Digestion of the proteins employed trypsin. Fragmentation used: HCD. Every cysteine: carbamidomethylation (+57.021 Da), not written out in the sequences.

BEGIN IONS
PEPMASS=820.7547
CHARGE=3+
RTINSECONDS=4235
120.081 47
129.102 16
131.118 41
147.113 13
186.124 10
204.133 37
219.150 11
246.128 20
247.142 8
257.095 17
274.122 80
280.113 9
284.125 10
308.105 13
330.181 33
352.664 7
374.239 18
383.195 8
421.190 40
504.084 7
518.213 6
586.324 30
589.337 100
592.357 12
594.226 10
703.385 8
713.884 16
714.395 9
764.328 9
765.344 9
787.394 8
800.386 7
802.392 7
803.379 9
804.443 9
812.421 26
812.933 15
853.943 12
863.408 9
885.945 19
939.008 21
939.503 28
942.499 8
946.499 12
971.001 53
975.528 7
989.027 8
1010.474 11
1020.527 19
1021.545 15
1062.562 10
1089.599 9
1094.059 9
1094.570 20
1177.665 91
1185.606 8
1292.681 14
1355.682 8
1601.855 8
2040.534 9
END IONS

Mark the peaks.
147.113 is y1 | 204.133 is y2 | 374.239 is y4 | 586.324 is y6 | 1177.665 is y12 | 589.337 is y12 2+ | 1292.681 is y13 | 703.385 is y14 2+ | 812.421 is y16 2+ | 885.945 is y17 2+ | 942.499 is y18 2+ | 971.001 is y19 2+ | 1020.527 is y20 2+ | 1094.059 is y21 2+ | 274.122 is b2 | 421.190 is b3 | 129.102 is y1-H2O | 186.124 is y2-H2O | 853.943 is y17-CH4SO 2+ | 246.128 is a2 | 219.150 is internal FV-CO | 247.142 is internal FV | 280.113 is internal CF-CO | 284.125 is internal PDA | 308.105 is internal CF | 592.357 is internal PPRAAV | 120.081 is imm F | 1094.570 is y21 2+ M+1

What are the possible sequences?
LCFVGLM(+15.99)SMIDPPRAAVPDAVGK (90%); else LCFVGLMSM(+15.99)IDPPRAAVPDAVGK (5%)
Too few site-determining ions to place the modification firmly.

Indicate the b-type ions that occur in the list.
b2 and b3.

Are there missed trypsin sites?
1 skipped, after R14.

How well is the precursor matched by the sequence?
The error is +1.9 ppm relative to the theoretical m/z of 820.7531.